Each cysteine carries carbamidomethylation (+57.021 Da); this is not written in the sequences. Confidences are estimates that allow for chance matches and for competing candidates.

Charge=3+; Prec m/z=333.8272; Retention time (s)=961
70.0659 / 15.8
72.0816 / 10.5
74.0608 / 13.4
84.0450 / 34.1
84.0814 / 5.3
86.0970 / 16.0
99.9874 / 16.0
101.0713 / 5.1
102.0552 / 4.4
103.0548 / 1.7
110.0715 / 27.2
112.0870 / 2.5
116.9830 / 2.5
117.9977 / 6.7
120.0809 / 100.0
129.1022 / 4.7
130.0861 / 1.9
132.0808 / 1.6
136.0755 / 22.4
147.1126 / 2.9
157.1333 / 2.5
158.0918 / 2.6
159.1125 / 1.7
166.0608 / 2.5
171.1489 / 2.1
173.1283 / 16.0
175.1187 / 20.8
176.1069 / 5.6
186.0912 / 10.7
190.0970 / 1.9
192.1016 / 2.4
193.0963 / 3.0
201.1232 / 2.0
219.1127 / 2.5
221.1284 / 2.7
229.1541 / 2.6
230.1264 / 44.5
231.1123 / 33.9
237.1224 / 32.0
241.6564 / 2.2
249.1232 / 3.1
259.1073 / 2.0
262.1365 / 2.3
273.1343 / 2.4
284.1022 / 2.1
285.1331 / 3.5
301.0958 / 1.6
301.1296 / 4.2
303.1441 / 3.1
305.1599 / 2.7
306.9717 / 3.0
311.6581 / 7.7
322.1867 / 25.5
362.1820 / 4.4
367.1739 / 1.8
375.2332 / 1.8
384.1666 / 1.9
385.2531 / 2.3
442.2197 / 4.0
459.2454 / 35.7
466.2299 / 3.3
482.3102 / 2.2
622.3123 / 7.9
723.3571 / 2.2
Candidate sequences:
* EFTYHFR [0.99]
Explained intensity: 61%; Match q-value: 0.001; Protein: Myelin regulatory factor (MYRF, Q9Y2G1); Position in protein: 1115-1121; Measured neutral mass: 998.460 Da
Labelled peaks:
175.1187 → y(1)
322.1867 → y(2)
459.2454 → y(3)
230.1264 → y(3)^2
622.3123 → y(4)
311.6581 → y(4)^2
723.3571 → y(5)
362.1820 → y(5)^2
158.0918 → y(1)-17
305.1599 → y(2)-17
442.2197 → y(3)-17
303.1441 → y(4)-17^2
259.1073 → b(2)-18
102.0552 → a(1)
249.1232 → a(2)
273.1343 → internal YH-28
285.1331 → internal HF
301.1296 → internal YH
74.0608 → T immonium
84.0450 → E-18 immonium
110.0715 → H immonium
112.0870 → R-17 immonium
120.0809 → F immonium
136.0755 → Y immonium

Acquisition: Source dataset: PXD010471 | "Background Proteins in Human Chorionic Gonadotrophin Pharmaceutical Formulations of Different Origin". In terms of species, the sample is from Homo sapiens. The enzyme used for digestion was trypsin. The instrument in this experiment was Q Exactive; ions were fragmented by HCD.